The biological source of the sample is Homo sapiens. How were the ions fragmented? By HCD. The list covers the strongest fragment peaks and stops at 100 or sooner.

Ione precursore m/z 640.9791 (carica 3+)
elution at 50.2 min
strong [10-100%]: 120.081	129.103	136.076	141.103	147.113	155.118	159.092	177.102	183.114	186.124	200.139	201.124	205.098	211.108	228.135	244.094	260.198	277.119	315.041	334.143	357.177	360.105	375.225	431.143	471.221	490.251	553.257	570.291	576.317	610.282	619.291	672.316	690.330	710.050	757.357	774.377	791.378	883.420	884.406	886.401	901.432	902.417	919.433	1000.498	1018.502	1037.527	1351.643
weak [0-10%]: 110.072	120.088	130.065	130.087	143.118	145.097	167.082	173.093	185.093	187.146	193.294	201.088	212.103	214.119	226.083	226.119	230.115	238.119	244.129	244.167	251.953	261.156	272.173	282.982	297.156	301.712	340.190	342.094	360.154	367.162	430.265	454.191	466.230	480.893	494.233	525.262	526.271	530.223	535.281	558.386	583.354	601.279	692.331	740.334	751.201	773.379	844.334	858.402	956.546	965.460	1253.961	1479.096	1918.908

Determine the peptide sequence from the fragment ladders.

A precursor at m/z 640.9791 with charge 3+ means a neutral mass of 1919.915 Da.

We read the y series from the C-terminus, starting from water plus a proton (19.018):
y1 147.113: +128.095 = K
y2 260.198: +113.085 = L/I
y3 375.225: +115.027 = D
y4 490.251: +115.026 = D
y5 619.291: +129.040 = E
y6 690.330: +71.039 = A
y7 791.378: +101.048 = T
y8 919.433: +128.055 = Q
y9 1018.502: +99.069 = V
y 1351.643: +333.141 = a gap that may be F + W (this step gives no order)
The gap from the last y ion to the whole peptide (MH+) is 569.28, which corresponds to an unassigned stretch

b series, N-terminal residue first, counted from a proton (1.007):
b2 228.135: +227.128 = a gap that may be A + R, or L/I + N, or Q + V (this step gives no order)
b3 357.177: +129.042 = E
b4 471.221: +114.044 = N
b5 570.291: +99.070 = V
b7 774.377: +204.086 = a gap that may be F + G (this step gives no order)

Across the two ladders, b 774.377 to the complement of y 1018.502: 129.05 = E

Result: <gap 227.128>ENV<gap 204.086>EVQTAEDDLK, incomplete where a mass is shown. Mass does not tell L from I, so L stands for either.

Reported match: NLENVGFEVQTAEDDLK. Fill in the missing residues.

227.128 = NL (calculated 227.127)
204.086 = GF (calculated 204.090)
Its calculated mass is 1919.911 Da, and the precursor gives 1919.915.

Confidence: 99%
Annotated peaks: {"120.081": "immonium F", "129.103": "y1-H2O", "130.087": "y1-NH3", "145.097": "int TA-CO", "147.113": "y1", "173.093": "int TA", "177.102": "int GF-CO", "186.124": "int NV-CO", "200.139": "a2", "201.088": "int AE", "205.098": "int GF", "211.108": "b2-NH3", "212.103": "int QT-H2O", "214.119": "int NV", "226.083": "int EN-H2O", "228.135": "b2", "230.115": "int QT", "244.094": "int EN", "260.198": "y2", "277.119": "int FE", "342.094": "int EDD-H2O", "357.177": "b3", "360.105": "int EDD", "375.225": "y3", "431.143": "int AEDD", "454.191": "b4-NH3", "471.221": "b4", "490.251": "y4", "553.257": "b5-NH3", "570.291": "b5", "601.279": "y5-H2O", "610.282": "b6-NH3", "619.291": "y5", "672.316": "y6-H2O", "690.330": "y6", "757.357": "b7-NH3", "774.377": "b7", "791.378": "y7", "886.401": "b8-NH3", "901.432": "y8-H2O", "902.417": "y8-NH3", "919.433": "y8", "1000.498": "y9-H2O", "1018.502": "y9", "1351.643": "y12"}